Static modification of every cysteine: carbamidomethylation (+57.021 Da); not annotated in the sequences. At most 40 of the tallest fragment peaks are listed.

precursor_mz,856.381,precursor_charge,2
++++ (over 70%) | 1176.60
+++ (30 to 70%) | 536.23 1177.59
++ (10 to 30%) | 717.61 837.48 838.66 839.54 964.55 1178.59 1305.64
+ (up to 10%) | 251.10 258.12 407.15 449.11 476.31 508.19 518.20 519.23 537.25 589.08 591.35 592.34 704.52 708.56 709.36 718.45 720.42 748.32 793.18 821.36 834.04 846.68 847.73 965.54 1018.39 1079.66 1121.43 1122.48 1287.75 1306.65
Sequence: DYQEPDPYLDETVK
ID confidence: 99%
Modified residues: none; Molecular formula: C76H110N16O29; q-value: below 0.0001; Observed mass: 1710.747 Da; Order taken from the database: D1-Y2, P7-Y8, E11-K14
Peak assignments: 251.10 = a2, 407.15 = b3, 476.31 = y4, 508.19 = a4, 518.20 = b4-H2O, 536.23 = b4, 537.25 = b4 isotope, 591.35 = y5, 592.34 = y5 isotope, 704.52 = y6, 717.61 = y12++, 720.42 = a6, 748.32 = b6, 964.55 = y8, 965.54 = y8 isotope, 1079.66 = y9, 1121.43 = b9, 1122.48 = b9 isotope, 1176.60 = y10, 1177.59 = y10 isotope, 1287.75 = y11-H2O, 1305.64 = y11, 1306.65 = y11 isotope

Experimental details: Proteolysis was carried out with trypsin. Which instrument? LTQ Orbitrap Velos. MS2 resolution: low (0.5 m/z tolerance).